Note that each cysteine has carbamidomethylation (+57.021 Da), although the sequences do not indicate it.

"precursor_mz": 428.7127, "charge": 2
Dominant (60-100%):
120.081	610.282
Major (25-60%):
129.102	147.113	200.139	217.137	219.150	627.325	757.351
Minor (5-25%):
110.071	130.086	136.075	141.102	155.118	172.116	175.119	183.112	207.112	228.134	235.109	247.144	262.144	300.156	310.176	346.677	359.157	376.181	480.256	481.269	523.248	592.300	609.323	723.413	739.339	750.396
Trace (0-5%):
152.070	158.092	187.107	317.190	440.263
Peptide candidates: {"VFSFNDK": "99%"}
Elemental formula: C40H57N9O12; Calculated mass: 855.4127 Da; Mass error: -2.1 ppm; Intensity explained: 54%; Backbone bonds with an ion: 5 of 6; Precursor neutral mass: 855.411 Da; Cleavage: one end was not made by the enzyme; Residues the ladder does not order: N5-D6
Peak labels:
120.08 → F immonium
129.10 → y(1)-H2O
130.09 → y(1)-NH3
147.11 → y(1)
207.11 → internal FS-CO
219.15 → a(2)
235.11 → internal FS
247.14 → b(2)
359.16 → y(3)-NH3
376.18 → y(3)
523.25 → y(4)
610.28 → y(5)
739.34 → y(6)-H2O
757.35 → y(6)

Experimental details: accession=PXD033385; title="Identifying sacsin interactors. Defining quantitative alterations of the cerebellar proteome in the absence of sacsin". Species listed for the study: Homo sapiens and Mus musculus. The sample: strain: C57BL/6; material: cerebellum; genotype: Sacs knockout; extract: whole tissue lysate (8 M urea); method: Orbitrap Exploris 480. Proteins were subjected to digestion with trypsin. Tandem mass spectra were obtained by HCD.